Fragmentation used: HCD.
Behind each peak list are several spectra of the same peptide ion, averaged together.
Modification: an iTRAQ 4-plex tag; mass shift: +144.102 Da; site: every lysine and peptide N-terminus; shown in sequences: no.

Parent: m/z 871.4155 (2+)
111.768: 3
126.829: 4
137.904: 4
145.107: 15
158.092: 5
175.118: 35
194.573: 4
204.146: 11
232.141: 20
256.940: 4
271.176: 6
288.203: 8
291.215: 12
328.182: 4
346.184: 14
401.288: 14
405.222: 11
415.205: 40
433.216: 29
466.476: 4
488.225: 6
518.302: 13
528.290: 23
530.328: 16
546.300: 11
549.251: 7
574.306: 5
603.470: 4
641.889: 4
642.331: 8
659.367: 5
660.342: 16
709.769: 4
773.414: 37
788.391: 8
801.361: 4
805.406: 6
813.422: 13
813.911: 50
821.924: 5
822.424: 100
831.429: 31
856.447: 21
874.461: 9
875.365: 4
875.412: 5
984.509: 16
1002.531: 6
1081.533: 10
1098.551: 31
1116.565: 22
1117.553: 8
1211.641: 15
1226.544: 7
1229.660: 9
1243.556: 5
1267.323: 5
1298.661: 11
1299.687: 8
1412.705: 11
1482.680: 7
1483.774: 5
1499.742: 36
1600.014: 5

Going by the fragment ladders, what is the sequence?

Precursor (2+) at m/z 871.4155: neutral mass 1740.816 Da.

y series, read from the C-terminus, starting from water plus a proton (19.018):
y1 175.118: +156.100 = R
y2 288.203: +113.085 = L/I
y3 401.288: +113.085 = L/I
y4 530.328: +129.040 = E
y5 659.367: +129.039 = E
y6 773.414: +114.047 = N
What is left from the last y ion to MH+: 968.41 = a stretch that the mass alone does not identify

b series read N-terminus first; origin at a proton (1.007):
b1 232.141: +231.134 = S with the terminal +144.10
b2 346.184: +114.043 = N
b3 433.216: +87.032 = S
b4 546.300: +113.084 = L/I
b5 660.342: +114.042 = N

From b 660.342, y 773.414 and the neutral mass: 309.08 = a stretch that the mass alone does not identify

Result: SNSLN[309.08]NEELLR, incomplete where a mass is shown. L = Leu or Ile.

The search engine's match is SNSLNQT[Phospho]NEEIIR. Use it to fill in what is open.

QT[Phospho] weighs 309.073, for the gap of 309.08.
The whole peptide comes to 1740.817 Da, against 1740.816 measured.

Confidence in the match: very high
Peak identities:
| m/z | ion |
|---|---|
| 145.11 | intact tag |
| 158.09 | y1-NH3 |
| 175.12 | y1 |
| 204.15 | a1 |
| 232.14 | b1 |
| 271.18 | y2-NH3 |
| 288.20 | y2 |
| 346.18 | b2 |
| 401.29 | y3 |
| 405.22 | a3 |
| 415.21 | b3-H2O |
| 433.22 | b3 |
| 518.30 | a4 |
| 528.29 | b4-H2O |
| 530.33 | y4 |
| 546.30 | b4 |
| 642.33 | b5-H2O |
| 659.37 | y5 |
| 660.34 | b5 |
| 773.41 | y6 |
| 822.42 | precursor-H3PO4++ |
| 856.45 | y7-H3PO4 |
| 984.51 | y8-H3PO4 |
| 1098.55 | y9-H3PO4 |
| 1211.64 | y10-H3PO4 |
| 1243.56 | b10-H3PO4 |
| 1298.66 | y11-H3PO4 |
| 1412.71 | y12-H3PO4 |